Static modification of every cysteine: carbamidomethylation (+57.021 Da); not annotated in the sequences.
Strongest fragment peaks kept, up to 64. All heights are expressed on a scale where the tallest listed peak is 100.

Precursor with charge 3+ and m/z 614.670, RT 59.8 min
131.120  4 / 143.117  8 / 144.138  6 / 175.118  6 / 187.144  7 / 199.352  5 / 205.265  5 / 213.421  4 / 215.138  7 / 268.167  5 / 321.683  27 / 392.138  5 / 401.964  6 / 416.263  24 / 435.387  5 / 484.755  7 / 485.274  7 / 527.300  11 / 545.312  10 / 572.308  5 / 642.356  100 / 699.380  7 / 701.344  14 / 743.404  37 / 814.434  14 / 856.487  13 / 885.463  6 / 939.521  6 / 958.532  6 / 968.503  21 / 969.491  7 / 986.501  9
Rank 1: GLDKASELATLTPEGLAR [99%]
Mods: none
Share of listed intensity explained: 86%
Cleavages seen: 11 of 17
Taxon: Pseudomonas aeruginosa
Residues whose order the peaks leave open: G1-A5, G15-A17
Fragment matches:
131.120  4 unknown / 143.117  8 a2 / 144.138  6 unknown / 175.118  6 y1 / 187.144  7 internal TL-CO / 199.352  5 unknown / 205.265  5 unknown / 213.421  4 unknown / 215.138  7 internal TL / 268.167  5 unknown / 321.683  27 y6++ / 392.138  5 unknown / 401.964  6 unknown / 416.263  24 y4 / 435.387  5 unknown / 484.755  7 b10-H2O++ / 485.274  7 b5 / 527.300  11 y5-H2O / 545.312  10 y5 / 572.308  5 b6 / 642.356  100 y6 / 699.380  7 unknown / 701.344  14 b7 / 743.404  37 y7 / 814.434  14 b8 / 856.487  13 y8 / 885.463  6 b9 / 939.521  6 y9-H2O / 958.532  6 unknown / 968.503  21 b10-H2O / 969.491  7 b10-NH3 / 986.501  9 b10

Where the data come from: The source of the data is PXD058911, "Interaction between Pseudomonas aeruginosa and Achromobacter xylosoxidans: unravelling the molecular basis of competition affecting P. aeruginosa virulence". The study covers Pseudomonas aeruginosa and Achromobacter xylosoxidans. Digest: trypsin. The measurements were made on Q Exactive HF.